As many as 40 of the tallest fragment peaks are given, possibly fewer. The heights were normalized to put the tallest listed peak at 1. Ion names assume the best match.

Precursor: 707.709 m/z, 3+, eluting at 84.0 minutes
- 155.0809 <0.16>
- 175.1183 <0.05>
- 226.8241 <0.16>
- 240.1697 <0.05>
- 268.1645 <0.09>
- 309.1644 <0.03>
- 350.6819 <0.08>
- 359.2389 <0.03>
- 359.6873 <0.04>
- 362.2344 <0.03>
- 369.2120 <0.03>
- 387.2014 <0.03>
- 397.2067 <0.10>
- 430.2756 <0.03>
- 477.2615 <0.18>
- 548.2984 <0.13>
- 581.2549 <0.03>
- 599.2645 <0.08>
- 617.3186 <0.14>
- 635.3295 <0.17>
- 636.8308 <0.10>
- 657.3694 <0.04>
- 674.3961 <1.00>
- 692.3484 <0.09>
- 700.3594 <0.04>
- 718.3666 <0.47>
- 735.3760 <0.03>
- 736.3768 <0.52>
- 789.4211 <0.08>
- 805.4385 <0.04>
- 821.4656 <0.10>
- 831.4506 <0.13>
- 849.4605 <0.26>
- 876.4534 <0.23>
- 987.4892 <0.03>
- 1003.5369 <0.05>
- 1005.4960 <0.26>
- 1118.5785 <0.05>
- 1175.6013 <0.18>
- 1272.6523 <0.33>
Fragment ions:
  155.0809 internal PG
  175.1183 y1
  268.1645 internal LPG
  359.2389 y3
  362.2344 b1
  369.2120 internal TLPG
  387.2014 internal PFAA
  397.2067 internal PGIE
  430.2756 y4
  477.2615 b2
  548.2984 b3
  599.2645 internal PGIESD
  617.3186 b4-H2O
  635.3295 b4
  636.8308 y12++
  657.3694 y6-NH3
  674.3961 y6
  718.3666 b5-H2O
  735.3760 y14-NH3++
  736.3768 b5
  789.4211 y7
  821.4656 a6
  831.4506 b6-H2O
  849.4605 b6
  876.4534 y8
  987.4892 y9-H2O
  1003.5369 b8
  1005.4960 y9
  1118.5785 y10
  1175.6013 y11
  1272.6523 y12
Suggested sequence: (+304.21)-GDASTLPGIESDPFAALR
Assignment confidence: 99%
Also possible: none in contention
Elemental formula: C87[13C]7H150N22[15N]2O31; Theoretical neutral mass: 2120.1074 Da; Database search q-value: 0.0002

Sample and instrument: The sample was taken from Bdellovibrio bacteriovorus HD100. Sample details: strain: HD100 and K-12 MG1655; material: cell pellet; genotype: wild type; medium: Ca/HEPES buffer. The digest was prepared with trypsin. Measurements were performed with Orbitrap Fusion Lumos as the instrument.